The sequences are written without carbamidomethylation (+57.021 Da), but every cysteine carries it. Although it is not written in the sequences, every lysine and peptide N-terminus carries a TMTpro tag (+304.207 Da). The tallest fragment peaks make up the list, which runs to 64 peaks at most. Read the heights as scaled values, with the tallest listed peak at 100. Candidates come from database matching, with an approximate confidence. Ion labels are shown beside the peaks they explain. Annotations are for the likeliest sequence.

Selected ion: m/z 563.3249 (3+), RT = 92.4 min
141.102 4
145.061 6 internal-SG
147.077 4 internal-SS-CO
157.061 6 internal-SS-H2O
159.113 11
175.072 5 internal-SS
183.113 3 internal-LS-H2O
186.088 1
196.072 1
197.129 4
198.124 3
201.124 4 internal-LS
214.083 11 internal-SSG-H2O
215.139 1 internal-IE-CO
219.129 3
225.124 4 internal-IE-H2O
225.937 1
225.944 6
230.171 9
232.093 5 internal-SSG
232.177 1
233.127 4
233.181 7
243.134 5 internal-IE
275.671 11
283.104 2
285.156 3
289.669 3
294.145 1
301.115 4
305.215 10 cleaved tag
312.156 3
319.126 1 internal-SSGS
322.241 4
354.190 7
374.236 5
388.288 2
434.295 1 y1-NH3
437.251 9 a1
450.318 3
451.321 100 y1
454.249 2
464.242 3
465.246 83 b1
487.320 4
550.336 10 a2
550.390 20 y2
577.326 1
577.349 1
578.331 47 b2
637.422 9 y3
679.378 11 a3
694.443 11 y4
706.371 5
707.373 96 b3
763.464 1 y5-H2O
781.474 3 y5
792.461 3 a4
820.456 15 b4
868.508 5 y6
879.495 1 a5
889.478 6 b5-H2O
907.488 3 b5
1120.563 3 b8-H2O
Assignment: CIELSSGSVK, 0.99
PTMs: only the fixed ones | Calculated mass: 1686.9472 Da | Bonds covered: 9 of 9 | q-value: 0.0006 | Source protein: Sodium/potassium-transporting ATPase subunit alpha-3 (Atp1a3, P06687) | Protein positions: 449-458

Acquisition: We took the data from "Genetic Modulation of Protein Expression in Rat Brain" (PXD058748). Species of origin: Rattus norvegicus. Experimental condition: material: whole brain. The protease used was trypsin. Tandem mass spectra were obtained on Orbitrap Fusion by means of HCD fragmentation.